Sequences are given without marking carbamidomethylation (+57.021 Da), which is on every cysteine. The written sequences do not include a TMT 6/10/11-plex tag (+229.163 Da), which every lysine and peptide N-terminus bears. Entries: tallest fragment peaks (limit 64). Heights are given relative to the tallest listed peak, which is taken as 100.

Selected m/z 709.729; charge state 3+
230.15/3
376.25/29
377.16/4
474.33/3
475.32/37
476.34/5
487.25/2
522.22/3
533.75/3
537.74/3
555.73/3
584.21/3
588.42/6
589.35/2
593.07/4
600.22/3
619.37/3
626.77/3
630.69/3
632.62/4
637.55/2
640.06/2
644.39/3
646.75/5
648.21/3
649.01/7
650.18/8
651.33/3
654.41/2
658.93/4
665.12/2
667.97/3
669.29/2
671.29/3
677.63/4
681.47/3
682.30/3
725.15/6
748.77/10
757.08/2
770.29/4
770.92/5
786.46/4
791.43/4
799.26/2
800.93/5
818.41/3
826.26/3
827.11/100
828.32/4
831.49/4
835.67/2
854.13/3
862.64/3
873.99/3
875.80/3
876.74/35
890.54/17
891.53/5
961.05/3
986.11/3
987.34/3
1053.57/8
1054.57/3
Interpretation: ALETFVYGGEDQLVK [confident, 99%]
Calculated mass: 2126.1665 Da
Matched intensity: 62%
Backbone bonds with an ion: 8 of 14
Protein's organism: Pelagomonas calceolata
Observed mass: 2126.165 Da
Stretches of unproven order: A1-T4, G8-E10, D11-Q12
Peak annotations: b13^2 at 827.11, y2 at 475.32, b14^2 at 876.74, y1 at 376.25, b6 at 890.54, b7 at 1053.57, y3 at 588.42, y2 13C at 476.34, b6 13C at 891.53, y1 13C at 377.16, y5 at 831.49, b5 at 791.43, y9^2 at 619.37, b7 13C at 1054.57, b4 at 644.39, y8^2 at 537.74, y3 13C at 589.35

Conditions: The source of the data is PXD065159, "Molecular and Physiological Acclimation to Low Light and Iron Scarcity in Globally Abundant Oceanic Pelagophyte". Taxon: Pelagomonas calceolata. Sample details: strain: CCMP1756; material: cells; medium: Aquil synthetic seawater; mixed conditions: iron replete, deplete and resupply at high and low light, day and night, plus pooled reference; fraction: 9. The proteins underwent trypsin digestion. Instrument: LTQ Orbitrap Velos, CID. MS2 resolution: low (0.5 m/z tolerance).